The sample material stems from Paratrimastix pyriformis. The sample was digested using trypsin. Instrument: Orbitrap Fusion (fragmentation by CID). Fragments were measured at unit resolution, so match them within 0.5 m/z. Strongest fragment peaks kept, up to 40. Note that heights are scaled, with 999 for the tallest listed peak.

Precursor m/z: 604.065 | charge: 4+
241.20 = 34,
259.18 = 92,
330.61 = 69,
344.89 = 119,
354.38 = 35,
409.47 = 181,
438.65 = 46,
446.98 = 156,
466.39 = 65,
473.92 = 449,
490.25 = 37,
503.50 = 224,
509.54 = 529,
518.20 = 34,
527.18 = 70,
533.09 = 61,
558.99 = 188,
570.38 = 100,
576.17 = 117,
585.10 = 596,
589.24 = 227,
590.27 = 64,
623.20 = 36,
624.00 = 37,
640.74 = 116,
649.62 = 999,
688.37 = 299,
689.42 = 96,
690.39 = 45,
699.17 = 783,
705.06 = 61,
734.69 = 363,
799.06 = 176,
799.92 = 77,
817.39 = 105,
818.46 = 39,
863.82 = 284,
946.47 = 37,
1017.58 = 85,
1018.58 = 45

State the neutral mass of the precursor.
Take the m/z, subtract 1.00728, multiply what remains by 4, and you get 2412.231 Da.

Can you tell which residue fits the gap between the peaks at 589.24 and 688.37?
Gap: 99.13 | Match: valine (V) | Residue mass: 99.07

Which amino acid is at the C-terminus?
Lysine [K].

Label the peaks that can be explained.
y9^2 649.62, y10^2 699.17, y8^2 585.10, b8^2 509.54, b7^2 473.92, y11^2 734.69, b5 688.37, y13^2 863.82, b4 589.24, y7^2 503.50, b9^2 558.99, b6^2 409.47, y12^2 799.06, y6^2 446.98, b5^2 344.89, y13^3 576.17, b6 817.39, y3 570.38, a1 259.18, b8 1017.58, y10^3 466.39, b4 13C 590.27, b11^2 705.06, y12^3 533.09, b8 13C 1018.58, a3 490.25, b7 946.47, y4^2 354.38, b3 518.20

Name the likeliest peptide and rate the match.
  [+229.1629]-GAC[+57.0215]AVEEAVEYLNAHGHK[+229.1629] (99%)

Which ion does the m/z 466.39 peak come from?
At m/z 466.39 the ion is y10^3, which denotes the last 10 residues (VEYLNAHGHK), charge 3+.